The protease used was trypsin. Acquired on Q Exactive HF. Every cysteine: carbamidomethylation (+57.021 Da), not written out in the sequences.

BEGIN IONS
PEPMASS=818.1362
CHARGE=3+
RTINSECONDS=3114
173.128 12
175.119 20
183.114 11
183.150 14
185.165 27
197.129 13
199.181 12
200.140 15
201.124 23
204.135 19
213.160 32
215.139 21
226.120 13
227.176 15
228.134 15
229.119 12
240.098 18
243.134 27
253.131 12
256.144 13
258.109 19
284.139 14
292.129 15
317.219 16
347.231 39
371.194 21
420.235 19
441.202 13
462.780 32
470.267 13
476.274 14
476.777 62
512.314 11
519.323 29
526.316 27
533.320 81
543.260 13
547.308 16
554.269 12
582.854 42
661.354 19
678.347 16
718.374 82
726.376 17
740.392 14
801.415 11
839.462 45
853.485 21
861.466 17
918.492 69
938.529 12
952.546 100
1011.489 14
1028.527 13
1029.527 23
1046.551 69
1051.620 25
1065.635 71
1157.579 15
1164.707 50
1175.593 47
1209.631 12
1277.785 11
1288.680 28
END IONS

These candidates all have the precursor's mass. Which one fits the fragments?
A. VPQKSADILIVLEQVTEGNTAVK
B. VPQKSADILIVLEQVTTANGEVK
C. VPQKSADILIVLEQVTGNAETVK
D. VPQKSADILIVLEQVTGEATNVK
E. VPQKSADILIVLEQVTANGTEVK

C.

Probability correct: 99%
Ions assigned:
int. VT-CO 173.13
int. VT-H2O 183.11
int. IV-CO 185.17
b2 197.13
int. IL-CO 199.18
int. QV-CO 200.14
int. VT 201.12
int. IV 213.16
int. LE-CO 215.14
int. PQ 226.12
int. IL 227.18
int. QV 228.13
int. DI 229.12
int. EQ-H2O 240.10
int. LE 243.13
int. EQ 258.11
y3 347.23
int. LEQ 371.19
b8^2 420.24
y4 476.27
b9^2 476.78
b10^2 533.32
y5 547.31
b11^2 582.85
y6 661.35
y7 718.37
b7 726.38
y8-H2O 801.42
b8 839.46
y9 918.49
b9 952.55
y10-NH3 1029.53
y10 1046.55
b10 1065.64
y11-H2O 1157.58
b11 1164.71
y11 1175.59
b12 1277.79
y12 1288.68